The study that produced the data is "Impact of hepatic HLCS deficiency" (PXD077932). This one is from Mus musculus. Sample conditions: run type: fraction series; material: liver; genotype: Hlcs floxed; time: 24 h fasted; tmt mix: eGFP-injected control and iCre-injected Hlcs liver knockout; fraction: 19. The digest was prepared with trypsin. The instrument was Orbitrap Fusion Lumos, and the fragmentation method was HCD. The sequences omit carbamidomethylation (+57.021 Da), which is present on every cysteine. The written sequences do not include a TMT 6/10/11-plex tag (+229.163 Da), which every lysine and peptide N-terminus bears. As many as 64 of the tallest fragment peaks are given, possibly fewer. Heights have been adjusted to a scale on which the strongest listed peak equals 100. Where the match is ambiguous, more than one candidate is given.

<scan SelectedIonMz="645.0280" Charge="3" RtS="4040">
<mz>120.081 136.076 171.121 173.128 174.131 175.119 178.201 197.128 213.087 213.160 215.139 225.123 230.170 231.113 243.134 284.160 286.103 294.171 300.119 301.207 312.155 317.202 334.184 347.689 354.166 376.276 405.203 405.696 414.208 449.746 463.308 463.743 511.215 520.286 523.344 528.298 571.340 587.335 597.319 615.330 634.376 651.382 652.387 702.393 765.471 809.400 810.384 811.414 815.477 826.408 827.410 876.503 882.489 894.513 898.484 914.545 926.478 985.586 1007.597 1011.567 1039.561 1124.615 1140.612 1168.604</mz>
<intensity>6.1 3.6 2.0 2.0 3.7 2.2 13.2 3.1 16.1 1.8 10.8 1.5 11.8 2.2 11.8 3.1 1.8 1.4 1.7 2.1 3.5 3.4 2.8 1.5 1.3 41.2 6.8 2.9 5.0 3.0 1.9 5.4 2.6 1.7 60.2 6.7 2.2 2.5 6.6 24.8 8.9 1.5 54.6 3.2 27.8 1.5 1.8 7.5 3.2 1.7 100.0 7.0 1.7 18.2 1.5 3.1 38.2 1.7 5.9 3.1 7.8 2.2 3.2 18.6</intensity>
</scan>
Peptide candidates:
* AP[Oxidation]NSPDVLEIEFK, probability 70%
Precursor neutral mass: 1932.062 Da
Fragment ions:
120.081,F immonium
213.087,int(PD)
213.160,int(VL)
215.139,int(LE-CO)
225.123,int(LE-H2O)
230.170,cleaved tag
243.134,int(LE)
300.119,int(SPD)
301.207,b1
312.155,int(PDV)
376.276,y1
523.344,y2
528.298,b3
587.335,a4
597.319,b4-H2O
615.330,b4
634.376,y3-H2O
652.387,y3
765.471,y4
809.400,b6-H2O
810.384,b6-NH3
827.410,b6
876.503,y5-H2O
894.513,y5
898.484,a7
926.478,b7
1007.597,y6
1011.567,a8
1039.561,b8
1140.612,a9
1168.604,b9